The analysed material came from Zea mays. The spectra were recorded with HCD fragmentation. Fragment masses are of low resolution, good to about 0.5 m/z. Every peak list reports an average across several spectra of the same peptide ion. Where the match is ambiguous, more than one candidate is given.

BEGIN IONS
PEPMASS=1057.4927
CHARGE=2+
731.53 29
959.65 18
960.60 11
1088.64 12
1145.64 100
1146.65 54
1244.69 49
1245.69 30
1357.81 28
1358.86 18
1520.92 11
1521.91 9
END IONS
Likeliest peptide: AM(ox)MDEYLVGEIDASTIPSR, probability 45%; AMM(ox)DEYLVGEIDASTIPSR, probability 40%
What each peak is, assuming the first: 731.53 y(7); 959.65 y(9); 960.60 y(9) iso1; 1088.64 y(10); 1145.64 y(11); 1146.65 y(11) iso1; 1244.69 y(12); 1245.69 y(12) iso1; 1357.81 y(13); 1358.86 y(13) iso1; 1520.92 y(14); 1521.91 y(14) iso1